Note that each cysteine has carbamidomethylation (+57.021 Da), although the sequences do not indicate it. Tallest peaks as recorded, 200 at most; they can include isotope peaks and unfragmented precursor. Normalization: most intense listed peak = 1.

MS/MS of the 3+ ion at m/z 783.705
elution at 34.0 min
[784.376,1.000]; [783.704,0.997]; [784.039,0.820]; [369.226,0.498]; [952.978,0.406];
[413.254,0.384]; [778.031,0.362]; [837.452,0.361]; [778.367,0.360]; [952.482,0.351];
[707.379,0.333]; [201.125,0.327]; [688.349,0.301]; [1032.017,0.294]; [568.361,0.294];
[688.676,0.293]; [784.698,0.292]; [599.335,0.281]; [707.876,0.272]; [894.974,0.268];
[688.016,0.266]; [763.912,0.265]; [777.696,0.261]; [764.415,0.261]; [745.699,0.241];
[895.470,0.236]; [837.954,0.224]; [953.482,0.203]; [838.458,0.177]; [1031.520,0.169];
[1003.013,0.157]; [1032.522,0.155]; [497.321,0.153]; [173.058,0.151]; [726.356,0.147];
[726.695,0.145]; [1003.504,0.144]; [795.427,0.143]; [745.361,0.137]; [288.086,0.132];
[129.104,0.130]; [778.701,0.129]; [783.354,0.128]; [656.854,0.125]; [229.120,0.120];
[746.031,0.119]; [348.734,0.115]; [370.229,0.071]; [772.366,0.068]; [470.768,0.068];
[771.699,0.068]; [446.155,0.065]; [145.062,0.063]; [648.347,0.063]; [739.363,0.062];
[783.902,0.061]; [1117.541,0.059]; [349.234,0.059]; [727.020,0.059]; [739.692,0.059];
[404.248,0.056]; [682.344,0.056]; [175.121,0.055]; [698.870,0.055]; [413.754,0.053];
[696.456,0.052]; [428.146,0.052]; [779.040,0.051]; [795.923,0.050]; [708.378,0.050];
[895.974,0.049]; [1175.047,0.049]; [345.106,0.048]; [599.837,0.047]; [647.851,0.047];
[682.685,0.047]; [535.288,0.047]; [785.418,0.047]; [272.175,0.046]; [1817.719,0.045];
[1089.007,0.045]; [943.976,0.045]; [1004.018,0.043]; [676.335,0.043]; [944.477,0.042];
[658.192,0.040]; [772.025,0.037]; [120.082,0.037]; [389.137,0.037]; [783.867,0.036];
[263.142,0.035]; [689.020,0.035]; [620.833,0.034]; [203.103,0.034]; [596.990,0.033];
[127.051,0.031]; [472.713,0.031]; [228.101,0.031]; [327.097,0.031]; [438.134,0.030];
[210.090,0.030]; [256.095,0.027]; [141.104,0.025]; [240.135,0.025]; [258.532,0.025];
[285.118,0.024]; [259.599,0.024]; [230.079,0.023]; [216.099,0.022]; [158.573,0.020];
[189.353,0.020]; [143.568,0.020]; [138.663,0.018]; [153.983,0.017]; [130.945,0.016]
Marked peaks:
175.12  y(1)
272.18  y(2)
369.23  y(3)
497.32  y(4)
568.36  y(5)
696.46  y(6)
348.73  y(6)^2
413.25  y(7)^2
470.77  y(8)^2
535.29  y(9)^2
599.34  y(10)^2
656.85  y(11)^2
707.38  y(12)^2
763.91  y(13)^2
837.45  y(14)^2
894.97  y(15)^2
952.48  y(16)^2
1003.01  y(17)^2
1031.52  y(18)^2
688.02  y(18)^3
726.36  y(19)^3
1117.54  y(20)^2
745.36  y(20)^3
173.06  b(2)
288.09  b(3)
345.11  b(4)
446.16  b(5)
404.25  y(7)-H2O^2
647.85  y(11)-H2O^2
648.35  y(11)-NH3^2
698.87  y(12)-NH3^2
943.98  y(16)-NH3^2
327.10  b(4)-H2O
428.15  b(5)-H2O
658.19  b(7)-H2O
145.06  a(2)
777.70  prec-H2O^3
783.70  prec^3
1175.05  prec^2
230.08  internal GDG
120.08  F immonium
349.23  y(6)^2 iso1
370.23  y(3) iso1
413.75  y(7)^2 iso1
599.84  y(10)^2 iso1
688.35  y(18)^3 iso1
707.88  y(12)^2 iso1
708.38  y(12)^2 iso2
726.70  y(19)^3 iso1
745.70  y(20)^3 iso1
746.03  y(20)^3 iso2
764.42  y(13)^2 iso1
778.03  prec-H2O^3 iso1
778.37  prec-H2O^3 iso2
778.70  prec-H2O^3 iso3
784.04  prec^3 iso1
784.38  prec^3 iso2
837.95  y(14)^2 iso1
838.46  y(14)^2 iso2
895.47  y(15)^2 iso1
895.97  y(15)^2 iso2
944.48  y(16)-NH3^2 iso1
952.98  y(16)^2 iso1
953.48  y(16)^2 iso2
1032.02  y(18)^2 iso1
1032.52  y(18)^2 iso2
Peptide call: DGDGTDDFLTDKEDEKAKPPR
Probability correct: 0.99
Modifications: none | Theoretical neutral mass: 2348.0768 Da | Protein match: Surfeit locus protein 2 (SURF2, Q15527) | Position in protein: 186-206 | Species: Homo sapiens

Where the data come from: The sample was sourced from Homo sapiens. Fragmentation was carried out by HCD.